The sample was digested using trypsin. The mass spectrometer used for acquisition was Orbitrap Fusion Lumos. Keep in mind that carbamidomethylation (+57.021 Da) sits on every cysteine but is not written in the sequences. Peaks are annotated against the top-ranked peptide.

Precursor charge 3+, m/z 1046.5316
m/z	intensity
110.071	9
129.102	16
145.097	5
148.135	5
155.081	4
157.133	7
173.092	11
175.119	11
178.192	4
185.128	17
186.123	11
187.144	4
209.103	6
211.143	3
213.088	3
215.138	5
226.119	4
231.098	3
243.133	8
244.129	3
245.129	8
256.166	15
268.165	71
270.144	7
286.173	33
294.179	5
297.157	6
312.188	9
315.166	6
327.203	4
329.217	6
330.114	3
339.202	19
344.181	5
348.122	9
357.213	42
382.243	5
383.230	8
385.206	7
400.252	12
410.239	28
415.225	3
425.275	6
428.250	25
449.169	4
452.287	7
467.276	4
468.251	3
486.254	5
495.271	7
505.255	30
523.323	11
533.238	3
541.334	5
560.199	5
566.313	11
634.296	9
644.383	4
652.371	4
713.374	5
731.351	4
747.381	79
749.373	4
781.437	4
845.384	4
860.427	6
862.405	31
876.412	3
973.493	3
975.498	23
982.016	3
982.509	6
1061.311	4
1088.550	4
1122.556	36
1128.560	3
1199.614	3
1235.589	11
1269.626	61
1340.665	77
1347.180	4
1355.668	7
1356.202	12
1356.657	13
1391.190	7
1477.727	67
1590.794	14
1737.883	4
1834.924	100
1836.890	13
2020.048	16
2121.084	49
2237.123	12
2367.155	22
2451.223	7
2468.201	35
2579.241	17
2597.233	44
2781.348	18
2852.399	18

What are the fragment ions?
y(1) at 175.119 | y(4) at 505.255 | y(5) at 634.296 | y(6) at 747.381 | y(7) at 862.405 | y(8) at 975.498 | y(9) at 1122.556 | y(10) at 1269.626 | y(11) at 1340.665 | y(12) at 1477.727 | y(13) at 1590.794 | y(14) at 1737.883 | y(15) at 1834.924 | y(16)^2+ at 982.016 | y(17) at 2020.048 | y(18) at 2121.084 | y(20) at 2367.155 | y(21) at 2468.201 | y(22) at 2597.233 | y(23)^2+ at 1355.668 | y(24) at 2781.348 | y(24)^2+ at 1391.190 | y(25) at 2852.399 | b(2) at 173.092 | b(3) at 286.173 | b(4) at 357.213 | b(5) at 428.250 | b(6) at 541.334 | y(7)-NH3 at 845.384 | y(14)-H2O^2+ at 860.427 | y(16)-NH3^2+ at 973.493 | y(22)-H2O at 2579.241 | b(2)-H2O at 155.081 | b(3)-H2O at 268.165 | b(4)-H2O at 339.202 | b(5)-H2O at 410.239 | b(6)-H2O at 523.323 | b(7)-H2O at 652.371 | a(2) at 145.097 | a(4) at 329.217 | a(5) at 400.252 | int(LA-CO) at 157.133 | int(LA) at 185.128 | int(GK) at 186.123 | int(TL-CO) at 187.144 | int(HA) at 209.103 | int(ET-H2O) at 213.088 | int(TL) at 215.138 | int(ET) at 231.098 | int(LE) at 243.133 | int(PF) at 245.129 | int(LAA) at 256.166 | int(LET) at 344.181 | int(TMD) at 348.122 | int(AALE) at 385.206 | int(TMDT) at 449.169 | int(PFLH) at 495.271 | int(PFLHAF) at 713.374 | immonium H at 110.071

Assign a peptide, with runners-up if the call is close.
ATLAALETMDTGKPFLHAFFIDLEGCIR
Posterior probability: 0.99
Not ruled out: none found

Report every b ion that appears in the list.
b2, b3, b4, b5 and b6.